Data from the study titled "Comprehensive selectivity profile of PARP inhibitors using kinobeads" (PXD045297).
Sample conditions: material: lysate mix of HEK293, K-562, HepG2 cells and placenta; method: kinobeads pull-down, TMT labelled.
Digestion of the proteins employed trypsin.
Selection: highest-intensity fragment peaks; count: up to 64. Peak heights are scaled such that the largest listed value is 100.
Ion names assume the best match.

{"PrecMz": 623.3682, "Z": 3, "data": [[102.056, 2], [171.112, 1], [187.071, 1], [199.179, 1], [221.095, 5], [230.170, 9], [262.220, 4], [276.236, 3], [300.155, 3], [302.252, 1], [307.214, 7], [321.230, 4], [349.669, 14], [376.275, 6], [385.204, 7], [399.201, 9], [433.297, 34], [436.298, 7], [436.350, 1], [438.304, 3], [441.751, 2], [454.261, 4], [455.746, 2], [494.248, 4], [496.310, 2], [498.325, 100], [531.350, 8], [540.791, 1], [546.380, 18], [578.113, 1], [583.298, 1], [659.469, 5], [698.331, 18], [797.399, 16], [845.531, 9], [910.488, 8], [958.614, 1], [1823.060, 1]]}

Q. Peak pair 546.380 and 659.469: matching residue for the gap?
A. A residue mass of 113.084, that of leucine or isoleucine (L/I), matches the observed gap of 113.089.

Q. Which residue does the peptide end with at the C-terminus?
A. The residue is lysine (K).

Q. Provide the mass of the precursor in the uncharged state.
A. Result 1867.083 Da; calc: (m/z − 1.00728) × 3.

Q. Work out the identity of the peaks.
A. 102.056 = imm(E), 171.112 = int LG, 187.071 = int GE, 230.170 = intact tag, 300.155 = int LGE, 349.669 = b4^2, 376.275 = y1, 399.201 = b5^2, 433.297 = y2, 454.261 = b2, 455.746 = b6^2, 546.380 = y3, 583.298 = b3, 659.469 = y4, 698.331 = b4, 797.399 = b5, 845.531 = y6, 910.488 = b6, 958.614 = y7

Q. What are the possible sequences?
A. [+229.1629]-SHEDVILGELLGK[+229.1629]
Match confidence: 99%

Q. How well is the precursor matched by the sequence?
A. Referenced to the computed m/z of 623.3680, the error is +0.4 ppm.

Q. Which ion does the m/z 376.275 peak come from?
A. The identity of the m/z 376.275 peak is y1: the last residue (K), charge 1+.

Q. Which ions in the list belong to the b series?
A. b2, b3, b4, b5 and b6.

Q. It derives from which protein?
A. Tyrosine-protein kinase Fer (FER, P16591), residues 559 to 571.